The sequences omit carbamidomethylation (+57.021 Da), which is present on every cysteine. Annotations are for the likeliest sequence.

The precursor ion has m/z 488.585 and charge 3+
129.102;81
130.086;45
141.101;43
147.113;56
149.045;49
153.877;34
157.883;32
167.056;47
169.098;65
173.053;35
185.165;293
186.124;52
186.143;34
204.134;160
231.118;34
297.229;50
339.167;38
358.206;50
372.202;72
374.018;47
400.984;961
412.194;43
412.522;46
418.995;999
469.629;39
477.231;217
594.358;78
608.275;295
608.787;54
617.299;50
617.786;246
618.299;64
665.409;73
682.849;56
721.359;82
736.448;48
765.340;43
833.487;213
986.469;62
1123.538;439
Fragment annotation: 1123.538 [y11]; 608.275 [y6]; 185.165 [a2]; 617.786 [y12-NH3++]; 477.231 [y5]; 204.134 [y2]; 721.359 [y7]; 129.102 [y1-H2O]; 372.202 [b7++]; 986.469 [y10]; 147.113 [y1]; 682.849 [y13++]; 186.124 [y2-H2O]; 617.299 [y12-H2O++]; 130.086 [y1-NH3]
Putative peptide: VLQHGAHLMGSEGK
Match confidence: high, 99%
Chemical formula: C62H102N20O19S
Theoretical neutral mass: 1462.7351 Da
Explained intensity: 41%
Bond coverage: 8 of 13
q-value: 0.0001
Source protein: TATA-binding protein-associated factor 172 (LOC113494733, A0A7E5VKZ2)
Location: 106-119
Observed mass: 1462.733 Da
Residues the ladder does not order: L2-Q3, G5-H7, G10-E12

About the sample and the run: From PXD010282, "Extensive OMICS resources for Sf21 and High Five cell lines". Species in the dataset: Spodoptera frugiperda and Trichoplusia ni. The sample: strain: High Five; material: cells; extract: tryptic peptides, high pH reversed-phase prefractionated; method: MaxQuant Andromeda peak list, HCD FTMS. The protein sample was treated with trypsin for digestion. Multiply charged fragments may be listed at their singly charged m/z, since the data were charge-deconvoluted.